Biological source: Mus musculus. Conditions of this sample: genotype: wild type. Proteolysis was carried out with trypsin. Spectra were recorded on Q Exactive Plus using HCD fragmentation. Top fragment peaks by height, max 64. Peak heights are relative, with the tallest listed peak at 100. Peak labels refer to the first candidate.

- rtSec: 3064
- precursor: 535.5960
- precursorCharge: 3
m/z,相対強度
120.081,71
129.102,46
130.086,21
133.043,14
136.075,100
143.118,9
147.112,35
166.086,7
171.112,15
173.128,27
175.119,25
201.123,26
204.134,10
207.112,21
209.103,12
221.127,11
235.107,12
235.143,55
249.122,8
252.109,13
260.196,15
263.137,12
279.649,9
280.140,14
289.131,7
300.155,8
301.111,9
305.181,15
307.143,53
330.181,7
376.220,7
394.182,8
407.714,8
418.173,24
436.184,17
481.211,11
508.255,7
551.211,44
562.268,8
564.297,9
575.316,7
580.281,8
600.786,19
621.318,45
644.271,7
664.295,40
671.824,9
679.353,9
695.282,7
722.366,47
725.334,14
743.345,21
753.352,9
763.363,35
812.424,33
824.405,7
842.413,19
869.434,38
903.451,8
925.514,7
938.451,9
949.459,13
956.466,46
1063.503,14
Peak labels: 147.112 (y1) | 307.143 (y2) | 436.184 (y3) | 551.211 (y4) | 664.295 (y5) | 763.363 (y6) | 949.459 (y8) | 1063.503 (y9) | 600.786 (y10^2) | 671.824 (y12^2) | 753.352 (y13^2) | 263.137 (b2) | 743.345 (b7) | 842.413 (b8) | 129.102 (y1-H2O) | 130.086 (y1-NH3) | 289.131 (y2-H2O) | 418.173 (y3-H2O) | 725.334 (b7-H2O) | 824.405 (b8-H2O) | 235.143 (a2) | 207.112 (int YA-CO) | 209.103 (int AH) | 235.107 (int YA) | 252.109 (int HN) | 280.140 (int AAH) | 394.182 (int AAHN) | 133.043 (immonium C(cam)) | 136.075 (immonium Y)
Best candidate: VYAAHNSVVIDEC(+57.02)K (prob. 99%)
Molecular formula: C69H109N19O23S
Share of listed intensity explained: 54%
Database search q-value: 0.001
Precursor neutral mass: 1603.766 Da
Specificity: one end was not made by the enzyme
Residues whose order the peaks leave open: none